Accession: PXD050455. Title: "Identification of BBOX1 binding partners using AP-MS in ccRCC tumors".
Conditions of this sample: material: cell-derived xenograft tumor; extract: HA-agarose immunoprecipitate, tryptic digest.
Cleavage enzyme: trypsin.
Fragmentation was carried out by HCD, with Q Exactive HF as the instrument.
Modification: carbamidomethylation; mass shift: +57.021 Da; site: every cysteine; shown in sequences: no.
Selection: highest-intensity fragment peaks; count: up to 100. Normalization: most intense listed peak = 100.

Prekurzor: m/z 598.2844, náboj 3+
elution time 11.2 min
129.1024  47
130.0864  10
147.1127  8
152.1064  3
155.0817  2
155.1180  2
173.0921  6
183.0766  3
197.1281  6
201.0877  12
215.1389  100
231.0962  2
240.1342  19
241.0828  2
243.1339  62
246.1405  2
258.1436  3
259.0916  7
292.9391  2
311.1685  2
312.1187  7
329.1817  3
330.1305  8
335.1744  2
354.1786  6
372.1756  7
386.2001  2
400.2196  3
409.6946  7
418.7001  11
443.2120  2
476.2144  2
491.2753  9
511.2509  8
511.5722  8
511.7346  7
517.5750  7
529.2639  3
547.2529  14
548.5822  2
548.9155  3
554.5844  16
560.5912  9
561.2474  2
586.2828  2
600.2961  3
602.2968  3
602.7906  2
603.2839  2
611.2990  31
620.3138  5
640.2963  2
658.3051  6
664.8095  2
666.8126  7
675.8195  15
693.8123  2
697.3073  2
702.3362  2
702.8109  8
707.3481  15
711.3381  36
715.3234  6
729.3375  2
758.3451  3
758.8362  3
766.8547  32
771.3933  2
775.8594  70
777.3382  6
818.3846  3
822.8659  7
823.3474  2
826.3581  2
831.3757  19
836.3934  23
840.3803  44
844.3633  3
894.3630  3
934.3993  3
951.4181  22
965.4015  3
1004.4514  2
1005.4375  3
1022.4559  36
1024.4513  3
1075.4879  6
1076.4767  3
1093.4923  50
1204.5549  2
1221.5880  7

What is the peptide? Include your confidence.
LEEAEKAADESERGMK
Certainty: very strong
Next best: -

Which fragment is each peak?
y1: 147.1127
y3: 335.1744
y4: 491.2753
y4^2+: 246.1405
y5: 620.3138
y6: 707.3481
y6^2+: 354.1786
y7: 836.3934
y7^2+: 418.7001
y8: 951.4181
y8^2+: 476.2144
y9: 1022.4559
y9^2+: 511.7346
y10: 1093.4923
y10^2+: 547.2529
y11: 1221.5880
y11^2+: 611.2990
y12^2+: 675.8195
y13^2+: 711.3381
y14^2+: 775.8594
y14^3+: 517.5750
y15^2+: 840.3803
y15^3+: 560.5912
b2: 243.1339
b3: 372.1756
b4: 443.2120
b7: 771.3933
b7^2+: 386.2001
b14^2+: 758.3451
y1-18: 129.1024
y1-17: 130.0864
y7-18: 818.3846
y7-18^2+: 409.6946
y8-17: 934.3993
y9-18: 1004.4514
y9-17: 1005.4375
y10-18: 1075.4879
y10-17: 1076.4767
y11-17: 1204.5549
y11-17^2+: 602.7906
y12-18^2+: 666.8126
y13-18^2+: 702.3362
y14-18^2+: 766.8547
y15-18^2+: 831.3757
a2: 215.1389
internal EA-28: 173.0921
internal EA-18: 183.0766
internal EA: 201.0877
internal EE-28: 231.0962
internal EK-18: 240.1342
internal EE-18: 241.0828
internal EK: 258.1436
internal EE: 259.0916
internal AEK-18: 311.1685
internal EEA-18: 312.1187
internal AEK: 329.1817
internal EEA: 330.1305
internal AEKA: 400.2196